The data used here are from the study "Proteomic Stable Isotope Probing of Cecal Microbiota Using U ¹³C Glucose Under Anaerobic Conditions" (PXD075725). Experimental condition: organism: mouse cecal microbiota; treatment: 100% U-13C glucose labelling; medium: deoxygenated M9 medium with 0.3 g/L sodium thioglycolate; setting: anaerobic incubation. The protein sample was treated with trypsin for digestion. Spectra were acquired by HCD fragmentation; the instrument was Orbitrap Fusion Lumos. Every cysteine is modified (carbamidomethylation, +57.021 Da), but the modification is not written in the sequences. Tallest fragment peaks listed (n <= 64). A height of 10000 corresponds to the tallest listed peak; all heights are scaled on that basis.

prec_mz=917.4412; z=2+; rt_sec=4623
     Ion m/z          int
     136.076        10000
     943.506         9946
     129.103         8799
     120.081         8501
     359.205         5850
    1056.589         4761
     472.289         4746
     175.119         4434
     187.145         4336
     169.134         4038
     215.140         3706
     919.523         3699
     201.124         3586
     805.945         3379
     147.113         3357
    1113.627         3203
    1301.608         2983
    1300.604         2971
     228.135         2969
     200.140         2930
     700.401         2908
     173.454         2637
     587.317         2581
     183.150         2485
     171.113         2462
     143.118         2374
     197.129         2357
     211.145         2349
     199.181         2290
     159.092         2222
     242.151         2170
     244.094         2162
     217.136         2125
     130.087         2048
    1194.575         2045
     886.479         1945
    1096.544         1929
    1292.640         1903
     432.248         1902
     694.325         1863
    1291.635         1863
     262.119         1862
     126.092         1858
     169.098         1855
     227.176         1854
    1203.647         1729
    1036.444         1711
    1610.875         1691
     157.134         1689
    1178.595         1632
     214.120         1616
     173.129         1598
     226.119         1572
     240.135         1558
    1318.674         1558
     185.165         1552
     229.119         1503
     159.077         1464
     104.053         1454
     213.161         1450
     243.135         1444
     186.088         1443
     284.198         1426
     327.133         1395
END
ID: GTGEGNDFLGWLDLPSR, confident, 99%
Calculated monoisotopic mass: 1832.8693 Da
Error: -0.8 ppm
Intensity explained: 31%
Backbone bonds with an ion: 11 of 16
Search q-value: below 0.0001
Residues the ladder does not order: G1-T2, G3-N6, P15-S16
Assigned peaks:
  120.081 imm(F)
  159.077 b2
  159.092 imm(W)
  175.119 y1
  244.094 int GEG
  327.133 b4-H2O
  359.205 y3
  472.289 y4
  587.317 y5
  700.401 y6
  886.479 y7
  943.506 y8
  1056.589 y9
  1203.647 y10
  1318.674 y11